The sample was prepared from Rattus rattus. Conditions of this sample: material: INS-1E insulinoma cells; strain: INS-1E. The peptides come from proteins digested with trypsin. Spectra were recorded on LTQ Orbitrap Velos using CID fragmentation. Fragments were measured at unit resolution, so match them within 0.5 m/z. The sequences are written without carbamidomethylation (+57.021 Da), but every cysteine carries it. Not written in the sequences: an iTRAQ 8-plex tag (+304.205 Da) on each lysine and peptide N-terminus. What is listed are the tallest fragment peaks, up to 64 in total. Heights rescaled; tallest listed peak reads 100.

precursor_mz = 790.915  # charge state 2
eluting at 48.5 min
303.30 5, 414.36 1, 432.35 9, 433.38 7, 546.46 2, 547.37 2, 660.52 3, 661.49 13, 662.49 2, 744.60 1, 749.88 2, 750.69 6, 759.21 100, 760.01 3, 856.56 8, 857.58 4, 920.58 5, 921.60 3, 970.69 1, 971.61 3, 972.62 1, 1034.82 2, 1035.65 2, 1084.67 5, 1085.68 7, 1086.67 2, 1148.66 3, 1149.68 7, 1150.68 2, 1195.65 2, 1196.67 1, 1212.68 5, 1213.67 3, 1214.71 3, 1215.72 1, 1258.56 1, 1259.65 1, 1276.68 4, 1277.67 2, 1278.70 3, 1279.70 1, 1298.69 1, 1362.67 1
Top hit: QLDM[Oxidation]ILDEQR, almost certain
Elemental formula: C59[13C]7H113N18[15N]O23S | Intensity explained: 31% | Bond coverage: 7 of 9 | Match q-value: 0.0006 | Protein: Protein ERGIC-53 (Lman1, Q62902) | Location: 359-368 | Measured neutral mass: 1579.815 Da | Order taken from the database: M4-I5, Q9-R10
Fragment matches: 303.30: y2, 414.36: y3-H2O, 432.35: y3, 433.38: b1, 546.46: b2, 547.37: y4, 660.52: y5, 661.49: b3, 662.49: b3 iso1, 920.58: y7, 921.60: b5, 1034.82: b6, 1035.65: y8, 1148.66: y9, 1149.68: b7, 1150.68: b7 iso1, 1278.70: b8, 1279.70: b8 iso1